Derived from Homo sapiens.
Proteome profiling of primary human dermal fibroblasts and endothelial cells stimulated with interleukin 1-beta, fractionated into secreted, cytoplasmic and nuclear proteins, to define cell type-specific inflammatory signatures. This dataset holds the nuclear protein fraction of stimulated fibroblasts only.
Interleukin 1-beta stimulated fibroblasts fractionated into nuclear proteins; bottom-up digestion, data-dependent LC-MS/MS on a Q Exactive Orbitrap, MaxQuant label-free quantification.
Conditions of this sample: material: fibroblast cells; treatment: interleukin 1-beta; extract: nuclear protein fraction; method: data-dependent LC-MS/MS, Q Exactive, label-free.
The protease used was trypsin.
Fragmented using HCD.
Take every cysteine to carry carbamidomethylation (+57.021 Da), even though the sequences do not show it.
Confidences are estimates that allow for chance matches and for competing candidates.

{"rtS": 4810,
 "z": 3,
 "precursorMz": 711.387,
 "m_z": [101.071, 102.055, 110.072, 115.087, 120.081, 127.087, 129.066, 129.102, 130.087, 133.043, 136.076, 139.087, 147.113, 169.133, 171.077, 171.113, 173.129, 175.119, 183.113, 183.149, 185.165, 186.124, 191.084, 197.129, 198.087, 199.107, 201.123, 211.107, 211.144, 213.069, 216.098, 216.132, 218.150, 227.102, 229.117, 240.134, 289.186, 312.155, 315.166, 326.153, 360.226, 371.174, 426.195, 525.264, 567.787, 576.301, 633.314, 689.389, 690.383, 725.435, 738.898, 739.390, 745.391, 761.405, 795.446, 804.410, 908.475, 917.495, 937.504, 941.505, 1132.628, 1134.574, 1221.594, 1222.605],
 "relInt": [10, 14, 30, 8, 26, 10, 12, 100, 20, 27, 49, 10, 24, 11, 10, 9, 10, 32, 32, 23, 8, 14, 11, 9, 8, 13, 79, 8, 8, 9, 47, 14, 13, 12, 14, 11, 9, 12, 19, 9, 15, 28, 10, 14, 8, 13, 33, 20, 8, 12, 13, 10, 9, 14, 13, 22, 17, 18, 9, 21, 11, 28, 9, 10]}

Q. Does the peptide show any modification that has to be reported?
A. None to report.

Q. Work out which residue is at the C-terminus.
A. K, lysine.

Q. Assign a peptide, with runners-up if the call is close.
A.
#1 EVTNVISKESKLDSLEAAAK (0.99)

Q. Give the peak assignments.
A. y1-H2O 129.102, a2 201.123, y1 147.113, y8 804.410, y7 689.389, y1-NH3 130.087, int VTN 315.166, y9 917.495, y4 360.226, b2 229.117, b5-H2O 525.264, a1 102.055, y2 218.150, y14++ 738.898, y15++ 795.446, b3-H2O 312.155, y11 1132.628, b4-H2O 426.195, y3 289.186, b2-H2O 211.107

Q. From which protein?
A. Myosin light chain kinase, smooth muscle (MYLK, Q15746), residues 274 to 293.

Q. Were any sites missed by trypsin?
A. 2 altogether: after K8 and K11.

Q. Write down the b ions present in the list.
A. b2.